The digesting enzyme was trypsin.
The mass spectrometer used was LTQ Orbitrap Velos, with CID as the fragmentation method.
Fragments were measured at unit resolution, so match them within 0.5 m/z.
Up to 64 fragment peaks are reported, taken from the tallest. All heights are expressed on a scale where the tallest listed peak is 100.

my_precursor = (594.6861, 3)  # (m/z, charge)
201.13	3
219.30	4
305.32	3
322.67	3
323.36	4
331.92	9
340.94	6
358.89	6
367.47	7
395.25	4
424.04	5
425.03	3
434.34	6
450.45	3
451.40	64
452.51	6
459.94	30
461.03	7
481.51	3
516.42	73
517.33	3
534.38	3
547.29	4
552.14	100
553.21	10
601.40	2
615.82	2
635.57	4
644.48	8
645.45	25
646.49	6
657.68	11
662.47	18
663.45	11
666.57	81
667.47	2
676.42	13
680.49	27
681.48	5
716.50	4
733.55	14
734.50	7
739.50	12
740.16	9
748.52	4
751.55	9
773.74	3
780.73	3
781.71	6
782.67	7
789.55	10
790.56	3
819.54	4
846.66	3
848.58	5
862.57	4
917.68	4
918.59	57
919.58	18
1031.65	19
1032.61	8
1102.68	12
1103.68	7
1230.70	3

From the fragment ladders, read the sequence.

For the precursor at m/z 594.6861 in charge state 3+, the neutral mass is 1781.036 Da.

y series (read from the C-terminus; start 19.018, water plus a proton):
y1 451.40: +432.38 = K(+304.21)
y3 680.49: +229.09 = a gap (could be D + N, or Q + T, in either order)
y4 751.55: +71.06 = A
Spacing between the final y ion and MH+: 1030.49 = a gap, not read here

Take a proton (1.007) as the start and read the b series from the N-terminus:
b2 547.29: +546.28 = a gap (could be E + L/I, or N + Q, after taking off the terminal +304.21, in either order)
b3 676.42: +129.13 = E
b4 789.55: +113.13 = L/I
b5 918.59: +129.04 = E
b6 1031.65: +113.06 = L/I
b7 1102.68: +71.03 = A
b8 1230.70: +128.02 = Q
From the final b ion to the full peptide (MH+, water subtracted): 533.33 = a gap (could be K(+304.21) + T, in either order)

Joining the ladders at b 1230.70 and y 451.40: 100.95 = T

Reading, N- to C-terminus: [gap 546.28]ELELAQTK[+304.2054] (unresolved stretches are given as masses). L is written for L/I.

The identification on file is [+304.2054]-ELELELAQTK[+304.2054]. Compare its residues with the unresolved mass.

Gap 546.28 -> [+304.2054]-EL (546.332)
Calculated mass 1781.040 Da; observed 1781.036 Da.

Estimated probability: 0.99
Annotated peaks:
ion	m/z
y3++	340.94
y1	451.40
y1 isotope	452.51
b5++	459.94
b6++	516.42
y2-H2O	534.38
b2	547.29
b7++	552.14
b9-H2O++	657.68
y3-H2O	662.47
b9++	666.57
b3	676.42
y3	680.49
y3 isotope	681.48
y4-H2O	733.55
y4	751.55
b4	789.55
b4 isotope	790.56
b5	918.59
b5 isotope	919.58
b6	1031.65
b6 isotope	1032.61
b7	1102.68
b7 isotope	1103.68
b8	1230.70